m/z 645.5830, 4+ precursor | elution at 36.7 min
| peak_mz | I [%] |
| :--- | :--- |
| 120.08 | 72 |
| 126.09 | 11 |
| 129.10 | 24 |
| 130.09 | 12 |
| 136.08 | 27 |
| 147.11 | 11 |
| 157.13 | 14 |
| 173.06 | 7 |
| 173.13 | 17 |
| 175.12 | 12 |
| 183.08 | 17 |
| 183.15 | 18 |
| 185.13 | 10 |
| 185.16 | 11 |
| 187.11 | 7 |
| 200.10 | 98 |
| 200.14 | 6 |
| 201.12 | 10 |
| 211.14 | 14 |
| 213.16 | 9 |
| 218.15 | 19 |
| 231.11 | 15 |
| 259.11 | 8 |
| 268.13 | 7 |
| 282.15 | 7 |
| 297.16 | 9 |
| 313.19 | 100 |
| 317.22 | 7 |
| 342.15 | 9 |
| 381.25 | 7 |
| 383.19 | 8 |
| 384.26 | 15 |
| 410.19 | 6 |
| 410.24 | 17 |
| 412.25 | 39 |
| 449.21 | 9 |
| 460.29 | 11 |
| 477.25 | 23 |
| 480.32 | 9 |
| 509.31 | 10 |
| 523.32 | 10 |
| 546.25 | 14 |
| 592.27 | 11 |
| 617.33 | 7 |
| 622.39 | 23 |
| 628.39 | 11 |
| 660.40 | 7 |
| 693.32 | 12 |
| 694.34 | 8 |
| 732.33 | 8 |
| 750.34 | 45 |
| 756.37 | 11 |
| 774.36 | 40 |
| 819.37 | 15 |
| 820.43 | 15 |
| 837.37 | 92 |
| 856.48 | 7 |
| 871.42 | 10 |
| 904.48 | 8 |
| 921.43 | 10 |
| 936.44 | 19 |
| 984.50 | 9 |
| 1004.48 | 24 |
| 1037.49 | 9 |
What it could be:
* AQLVPLPPSTYVEFTVSGTDC[Carbamidomethyl]VAK	0.99
Mods: carbamidomethylation on C21
Precursor error: +1.6 ppm
Neutral mass: 2578.303 Da
Order not fixed by the main ion series: A1-Q2, P7-F14
Peak annotations: 120.08 (imm F), 129.10 (y1-H2O), 130.09 (y1-NH3), 136.08 (imm Y), 147.11 (y1), 183.08 (b2-NH3), 183.15 (internal-PL-CO), 185.16 (internal-LV-CO), 187.11 (internal-VS), 200.10 (b2), 200.14 (y2-H2O), 201.12 (y2-NH3), 211.14 (internal-PL), 213.16 (internal-LV), 218.15 (y2), 282.15 (internal-PPS), 313.19 (b3), 317.22 (y3), 383.19 (internal-PPST), 384.26 (a4), 410.19 (y8-H2O^2+), 412.25 (b4), 449.21 (internal-PSTY), 477.25 (y4), 509.31 (b5), 546.25 (internal-PPSTY), 592.27 (y5), 622.39 (b6), 693.32 (y6), 732.33 (y7-H2O), 750.34 (y7), 819.37 (y8-H2O), 837.37 (y8), 936.44 (y9), 1037.49 (y10)

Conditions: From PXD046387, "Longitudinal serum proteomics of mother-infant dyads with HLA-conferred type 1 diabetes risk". The analysed material came from Homo sapiens. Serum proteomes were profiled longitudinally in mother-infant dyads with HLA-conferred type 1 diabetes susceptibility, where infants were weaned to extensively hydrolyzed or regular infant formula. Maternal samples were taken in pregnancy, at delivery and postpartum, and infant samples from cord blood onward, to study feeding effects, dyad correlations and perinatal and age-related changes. The enzyme used for digestion was trypsin. Fragmentation: HCD; instrument: Q Exactive HF.